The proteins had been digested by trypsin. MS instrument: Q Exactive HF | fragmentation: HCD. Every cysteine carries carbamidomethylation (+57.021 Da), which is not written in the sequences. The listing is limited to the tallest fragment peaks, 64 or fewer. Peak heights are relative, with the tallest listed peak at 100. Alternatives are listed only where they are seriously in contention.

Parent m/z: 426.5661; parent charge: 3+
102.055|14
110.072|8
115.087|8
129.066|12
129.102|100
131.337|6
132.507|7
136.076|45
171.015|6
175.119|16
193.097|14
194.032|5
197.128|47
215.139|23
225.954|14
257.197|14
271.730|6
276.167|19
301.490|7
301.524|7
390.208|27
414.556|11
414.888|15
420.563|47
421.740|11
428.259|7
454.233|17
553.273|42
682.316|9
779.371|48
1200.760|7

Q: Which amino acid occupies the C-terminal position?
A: Arginine, R.

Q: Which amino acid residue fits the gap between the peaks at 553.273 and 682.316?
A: Here the gap is 129.043, a match for glutamate (E) with its residue mass of 129.043.

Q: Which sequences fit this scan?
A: EIKKPEYNTR - 99%

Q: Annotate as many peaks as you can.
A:
102.055  a1
136.076  imm Y
175.119  y1
215.139  a2
257.197  KK internal
276.167  y2
390.208  y3
420.563  precursor-H2O^3+
454.233  y7^2+
553.273  y4
682.316  y5
779.371  y6

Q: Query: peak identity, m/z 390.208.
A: The ion y3 accounts for m/z 390.208: the last 3 residues (NTR), charge 1+.

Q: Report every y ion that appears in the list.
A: y1, y2, y3, y4, y5, y6 and y7.

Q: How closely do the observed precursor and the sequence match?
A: m/z calculated: 426.5665. Resulting error: -0.8 ppm.